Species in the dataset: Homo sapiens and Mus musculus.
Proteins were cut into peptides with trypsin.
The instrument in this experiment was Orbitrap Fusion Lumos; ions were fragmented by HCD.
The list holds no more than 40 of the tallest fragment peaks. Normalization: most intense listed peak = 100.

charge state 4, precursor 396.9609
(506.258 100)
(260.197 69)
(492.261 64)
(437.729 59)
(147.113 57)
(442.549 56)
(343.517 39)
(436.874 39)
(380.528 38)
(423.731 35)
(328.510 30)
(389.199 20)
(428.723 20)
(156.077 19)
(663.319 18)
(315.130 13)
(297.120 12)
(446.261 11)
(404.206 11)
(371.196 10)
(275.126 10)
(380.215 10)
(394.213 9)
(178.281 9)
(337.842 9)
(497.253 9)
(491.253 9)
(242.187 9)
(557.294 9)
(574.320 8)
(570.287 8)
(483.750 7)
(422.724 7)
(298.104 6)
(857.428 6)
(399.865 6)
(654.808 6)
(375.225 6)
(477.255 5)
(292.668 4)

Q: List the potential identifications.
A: SARRSASASHQADIK, probability 99%

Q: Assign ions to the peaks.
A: 147.11 (y1) | 242.19 (y2-H2O) | 260.20 (y2) | 315.13 (internal QAD) | 337.84 (b10+++) | 375.23 (y3) | 380.53 (b11+++) | 394.21 (b8++) | 404.21 (b12+++) | 428.72 (b9-H2O++) | 437.73 (b9++) | 442.55 (b13+++) | 446.26 (y4) | 497.25 (b10-H2O++) | 506.26 (b10++) | 557.29 (y5-NH3) | 570.29 (b11++) | 574.32 (y5) | 654.81 (b13-NH3++) | 663.32 (b13++) | 857.43 (b9-NH3)

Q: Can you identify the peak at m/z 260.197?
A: mz=260.197; ion=y2; description=the last 2 residues (IK), charge 1+

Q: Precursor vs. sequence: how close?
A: Calc. m/z 396.9605, error +1.1 ppm.